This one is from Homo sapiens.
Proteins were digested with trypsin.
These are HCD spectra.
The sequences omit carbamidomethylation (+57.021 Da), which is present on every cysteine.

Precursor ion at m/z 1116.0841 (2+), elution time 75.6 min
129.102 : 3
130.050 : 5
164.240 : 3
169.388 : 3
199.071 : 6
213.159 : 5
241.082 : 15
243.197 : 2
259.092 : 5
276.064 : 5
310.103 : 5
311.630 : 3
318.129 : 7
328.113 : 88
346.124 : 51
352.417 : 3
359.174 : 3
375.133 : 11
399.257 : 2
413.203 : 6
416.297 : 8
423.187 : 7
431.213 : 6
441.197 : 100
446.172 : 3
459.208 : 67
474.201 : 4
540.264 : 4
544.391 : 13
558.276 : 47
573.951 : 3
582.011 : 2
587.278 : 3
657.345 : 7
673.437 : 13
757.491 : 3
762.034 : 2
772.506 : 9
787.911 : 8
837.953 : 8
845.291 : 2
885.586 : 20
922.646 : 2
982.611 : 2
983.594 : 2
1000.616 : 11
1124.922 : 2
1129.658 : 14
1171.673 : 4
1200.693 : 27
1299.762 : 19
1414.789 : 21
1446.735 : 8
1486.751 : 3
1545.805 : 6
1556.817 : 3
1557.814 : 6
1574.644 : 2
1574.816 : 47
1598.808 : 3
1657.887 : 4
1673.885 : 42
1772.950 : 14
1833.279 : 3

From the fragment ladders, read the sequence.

From precursor m/z 1116.0841 and charge 2+, the neutral mass comes to 2230.154 Da.

Reading from the C-terminal end, the y series starts at water plus a proton (19.018):
y? 416.297: +397.279 = a gap of unknown composition
y? 544.391: +128.094 = K
y? 673.437: +129.046 = E
y? 772.506: +99.069 = V
y? 885.586: +113.080 = L/I
y? 1000.616: +115.030 = D
y? 1129.658: +129.042 = E
y? 1200.693: +71.035 = A
y? 1299.762: +99.069 = V
y? 1414.789: +115.027 = D
y? 1574.816: +160.027 = C(+57.02)
y? 1673.885: +99.069 = V
y? 1772.950: +99.065 = V
The last y ion falls 458.21 short of MH+, which corresponds to a gap of unknown composition

b ions: N-terminus first, starting mass one proton (1.007):
b1 130.050: +129.043 = possibly E
b2 259.092: +129.042 = E
b3 346.124: +87.032 = S
b4 459.208: +113.084 = L/I
b5 558.276: +99.068 = V
b6 657.345: +99.069 = V

Combined: [gap 129.043]ESLVVCDVAEDLVEK[gap 397.279]. These steps give only the mass of each gap. Any L could be I.

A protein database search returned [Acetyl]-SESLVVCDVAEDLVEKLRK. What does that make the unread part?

129.043 Da is [Acetyl]-S, whose residues add up to 129.043.
397.279 Da is LRK, whose residues add up to 397.280.
Peptide mass: 2230.151 Da (calculated).

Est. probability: 99%
Ion assignments: 129.102 = y1-H2O | 130.050 = b1 | 213.159 = LV internal | 241.082 = b2-H2O | 259.092 = b2 | 276.064 = CD internal | 318.129 = a3 | 328.113 = b3-H2O | 346.124 = b3 | 359.174 = VVC internal | 375.133 = VCD internal | 399.257 = SLVV internal | 416.297 = y3 | 431.213 = a4 | 441.197 = b4-H2O | 446.172 = CDVA internal | 459.208 = b4 | 474.201 = VVCD internal | 540.264 = b5-H2O | 544.391 = y4 | 558.276 = b5 | 657.345 = b6 | 673.437 = y5 | 772.506 = y6 | 787.911 = y13²⁺ | 885.586 = y7 | 982.611 = y8-H2O | 983.594 = y8-NH3 | 1000.616 = y8 | 1129.658 = y9 | 1200.693 = y10 | 1299.762 = y11 | 1414.789 = y12 | 1556.817 = y13-H2O | 1557.814 = y13-H2O+i | 1574.816 = y13 | 1673.885 = y14 | 1772.950 = y15